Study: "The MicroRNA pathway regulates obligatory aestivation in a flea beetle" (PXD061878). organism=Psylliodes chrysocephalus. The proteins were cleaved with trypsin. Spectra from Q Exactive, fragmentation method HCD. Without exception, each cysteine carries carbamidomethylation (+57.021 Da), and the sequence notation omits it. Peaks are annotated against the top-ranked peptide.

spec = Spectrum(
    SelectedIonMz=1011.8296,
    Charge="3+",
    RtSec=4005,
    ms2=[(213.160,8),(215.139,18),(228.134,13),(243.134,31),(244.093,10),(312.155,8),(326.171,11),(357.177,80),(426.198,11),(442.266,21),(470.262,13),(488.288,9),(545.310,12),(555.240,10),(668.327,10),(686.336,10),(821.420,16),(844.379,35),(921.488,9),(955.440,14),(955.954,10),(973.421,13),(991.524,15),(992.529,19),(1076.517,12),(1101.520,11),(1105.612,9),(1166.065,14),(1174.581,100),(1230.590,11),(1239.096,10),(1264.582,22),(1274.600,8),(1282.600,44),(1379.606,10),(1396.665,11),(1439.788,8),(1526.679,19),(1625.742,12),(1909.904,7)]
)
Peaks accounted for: 844.379 y7, 973.421 y8, 1101.520 y9, 1264.582 y10, 1379.606 y11, 1526.679 y12, 1625.742 y13, 1909.904 y16, 955.440 y16++, 1076.517 y18++, 1174.581 y20++, 1239.096 y21++, 1282.600 y22++, 243.134 b2, 357.177 b3, 470.262 b4, 686.336 b6, 1166.065 y20-NH3++, 1230.590 y21-NH3++, 668.327 b6-H2O, 215.139 a2, 442.266 a4, 213.160 int LV, 228.134 int NI, 244.093 int EN, 326.171 int EPV
Ranking:
1. IENISEPVELGNLVFDYKEPNEQNDK - high
Mods: none
Elemental formula: C133H205N33O48
Precursor mass error: +1.8 ppm
Intensity explained: 78%
Bond coverage: 14 of 25
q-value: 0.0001
Species: Psylliodes chrysocephalus
Order not shown by the fragments: I1-E2, P7-V8, E9-L10, G11-L13, P20-K26